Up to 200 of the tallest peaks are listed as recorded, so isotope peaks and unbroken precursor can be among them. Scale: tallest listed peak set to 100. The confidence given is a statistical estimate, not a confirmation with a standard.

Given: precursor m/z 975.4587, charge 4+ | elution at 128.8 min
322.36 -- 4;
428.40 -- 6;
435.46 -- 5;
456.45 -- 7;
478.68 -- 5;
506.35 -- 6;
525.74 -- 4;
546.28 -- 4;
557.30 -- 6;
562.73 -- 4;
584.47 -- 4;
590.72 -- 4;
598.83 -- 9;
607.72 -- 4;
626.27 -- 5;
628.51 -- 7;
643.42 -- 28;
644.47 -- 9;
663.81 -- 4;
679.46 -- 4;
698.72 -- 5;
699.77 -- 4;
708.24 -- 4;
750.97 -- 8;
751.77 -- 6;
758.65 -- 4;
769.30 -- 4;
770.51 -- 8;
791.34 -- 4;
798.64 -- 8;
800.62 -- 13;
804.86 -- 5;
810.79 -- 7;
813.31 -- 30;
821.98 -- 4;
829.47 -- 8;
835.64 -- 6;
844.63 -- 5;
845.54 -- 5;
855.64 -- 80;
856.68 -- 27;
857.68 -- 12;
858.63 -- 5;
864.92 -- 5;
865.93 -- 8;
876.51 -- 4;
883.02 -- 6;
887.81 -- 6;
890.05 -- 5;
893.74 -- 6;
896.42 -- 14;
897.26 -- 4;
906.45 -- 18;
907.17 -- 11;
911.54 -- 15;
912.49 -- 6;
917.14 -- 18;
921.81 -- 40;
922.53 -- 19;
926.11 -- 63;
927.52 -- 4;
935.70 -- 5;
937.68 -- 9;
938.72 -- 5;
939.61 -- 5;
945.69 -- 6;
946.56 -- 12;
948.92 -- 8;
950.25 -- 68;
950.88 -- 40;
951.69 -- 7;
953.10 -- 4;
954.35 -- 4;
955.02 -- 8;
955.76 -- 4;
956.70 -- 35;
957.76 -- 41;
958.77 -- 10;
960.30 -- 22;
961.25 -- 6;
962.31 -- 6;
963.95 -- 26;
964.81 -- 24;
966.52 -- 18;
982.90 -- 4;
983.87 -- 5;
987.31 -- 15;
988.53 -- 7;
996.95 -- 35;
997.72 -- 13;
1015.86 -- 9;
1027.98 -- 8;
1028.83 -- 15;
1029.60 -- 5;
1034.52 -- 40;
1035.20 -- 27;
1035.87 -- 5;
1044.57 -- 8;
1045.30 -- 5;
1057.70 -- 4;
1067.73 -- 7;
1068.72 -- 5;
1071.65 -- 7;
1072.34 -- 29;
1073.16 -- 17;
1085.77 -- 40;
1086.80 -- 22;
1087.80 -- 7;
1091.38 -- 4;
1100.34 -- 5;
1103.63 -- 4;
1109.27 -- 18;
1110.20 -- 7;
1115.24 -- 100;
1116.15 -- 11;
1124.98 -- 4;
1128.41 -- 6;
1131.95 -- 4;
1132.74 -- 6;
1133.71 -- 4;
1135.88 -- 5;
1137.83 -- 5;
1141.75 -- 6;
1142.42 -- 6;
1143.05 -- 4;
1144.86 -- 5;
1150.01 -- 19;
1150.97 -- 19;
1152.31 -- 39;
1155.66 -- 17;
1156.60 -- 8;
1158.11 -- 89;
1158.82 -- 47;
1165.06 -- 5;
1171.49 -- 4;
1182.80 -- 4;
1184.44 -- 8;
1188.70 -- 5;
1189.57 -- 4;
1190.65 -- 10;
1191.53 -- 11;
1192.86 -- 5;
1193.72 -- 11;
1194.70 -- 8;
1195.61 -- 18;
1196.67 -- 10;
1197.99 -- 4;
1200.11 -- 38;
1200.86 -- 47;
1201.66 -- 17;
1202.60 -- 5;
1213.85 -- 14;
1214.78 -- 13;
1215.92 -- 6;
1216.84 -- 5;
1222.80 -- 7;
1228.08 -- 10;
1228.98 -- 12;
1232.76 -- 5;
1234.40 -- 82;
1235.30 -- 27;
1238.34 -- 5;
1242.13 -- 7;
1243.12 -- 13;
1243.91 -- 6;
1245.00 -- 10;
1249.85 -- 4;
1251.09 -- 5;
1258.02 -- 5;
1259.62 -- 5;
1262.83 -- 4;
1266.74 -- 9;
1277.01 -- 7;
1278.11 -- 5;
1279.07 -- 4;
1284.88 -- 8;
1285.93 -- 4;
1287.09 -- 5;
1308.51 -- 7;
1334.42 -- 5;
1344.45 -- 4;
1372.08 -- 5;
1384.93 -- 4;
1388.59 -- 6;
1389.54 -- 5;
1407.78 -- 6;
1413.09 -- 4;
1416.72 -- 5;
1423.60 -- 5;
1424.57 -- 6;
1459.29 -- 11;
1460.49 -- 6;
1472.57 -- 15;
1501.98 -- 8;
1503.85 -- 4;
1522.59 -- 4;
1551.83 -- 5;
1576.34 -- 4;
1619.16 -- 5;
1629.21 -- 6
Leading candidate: TPTQEQLLAAAMAAAR[+0.9840]GEDEDEVSEAQETPDHAIFR
Est. probability: 25%
Other contenders: TPTQEQLLAAAMAAARGEDEDEVSEAQETPDHAIFR picked at isotope +1 (25%); TPTQ[+0.9840]EQLLAAAMAAARGEDEDEVSEAQETPDHAIFR (5%); TPTQEQ[+0.9840]LLAAAMAAARGEDEDEVSEAQETPDHAIFR (5%)
Interpreted peaks, taking the likeliest candidate: 435.46 y3; 643.42 y5; 644.47 y5 iso1; 758.65 y6; 798.64 b7; 800.62 y14^2; 855.64 y7; 856.68 y7 iso1; 911.54 b8; 912.49 b8 iso1; 926.11 y25^3; 956.70 y8; 987.31 y17^2; 996.95 y28^3; 1028.83 b20^2; 1085.77 y9; 1086.80 y9 iso1; 1109.27 y19^2; 1115.24 y31^3; 1158.11 y32^3; 1200.11 b23^2; 1213.85 y10; 1214.78 y10 iso1; 1234.40 y34^3; 1266.74 y11-H2O or y35^3; 1284.88 y11; 1285.93 y11 iso1; 1459.29 y27^2; 1472.57 b28^2

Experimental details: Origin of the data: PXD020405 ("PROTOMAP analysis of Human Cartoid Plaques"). Source organism: Homo sapiens. Protein cleavage by trypsin. Ions fragmented via CID. Fragment tolerance: 0.5 m/z.